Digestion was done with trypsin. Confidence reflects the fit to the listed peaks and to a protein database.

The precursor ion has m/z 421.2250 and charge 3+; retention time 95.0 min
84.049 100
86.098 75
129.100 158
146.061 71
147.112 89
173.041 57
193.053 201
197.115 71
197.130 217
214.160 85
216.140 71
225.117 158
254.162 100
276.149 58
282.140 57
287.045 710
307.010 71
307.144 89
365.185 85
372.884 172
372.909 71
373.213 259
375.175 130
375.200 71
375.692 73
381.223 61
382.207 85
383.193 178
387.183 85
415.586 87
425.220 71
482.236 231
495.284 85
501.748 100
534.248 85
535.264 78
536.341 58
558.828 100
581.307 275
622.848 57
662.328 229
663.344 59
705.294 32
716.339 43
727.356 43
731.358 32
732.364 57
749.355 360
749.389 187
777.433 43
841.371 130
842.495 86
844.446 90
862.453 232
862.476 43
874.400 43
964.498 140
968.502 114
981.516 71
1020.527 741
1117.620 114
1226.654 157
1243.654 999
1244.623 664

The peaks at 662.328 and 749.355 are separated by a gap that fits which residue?
The gap amounts to 87.027; the matching residue is serine (S) at residue mass 87.032.

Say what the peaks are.
147.112 -> y(1) +K, 276.149 -> y(2) +E, 534.248 -> y(4) +EE, 662.328 -> y(5) +K, 749.355 -> y(6) +S, 375.175 -> y(6)(2+), 862.453 -> y(7) +I, 482.236 -> y(8)(2+) +T, 1020.527 -> y(9) +G, 129.100 -> y(1)-H2O, 387.183 -> y(3)-H2O, 731.358 -> y(6)-H2O, 732.364 -> y(6)-NH3, 844.446 -> y(7)-H2O, 501.748 -> y(9)-H2O(2+), 225.117 -> b(2)-NH3, 282.140 -> b(3)-NH3, 382.207 -> b(4)-H2O, 383.193 -> b(4)-NH3, 495.284 -> b(5)-H2O, 968.502 -> b(9)-H2O, 214.160 -> a(2), 86.098 -> immonium L/I

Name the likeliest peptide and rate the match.
1. QLGTISKEEEK (99%)

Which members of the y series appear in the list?
y1, y2, y4, y5, y6, y7, y8 and y9.

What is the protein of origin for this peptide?
Glutamine--fructose-6-phosphate aminotransferase [isomerizing] (Q7X5J2, Helicobacter pylori), residues 413 to 423 (not unique: other genes encoding it, 7).

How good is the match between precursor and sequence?
With a calculated m/z of 421.2260, the error comes to -2.4 ppm.

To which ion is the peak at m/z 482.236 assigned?
The peak at m/z 482.236 comes from y(8)(2+), that is, the last 8 residues (TISKEEEK), charge 2+.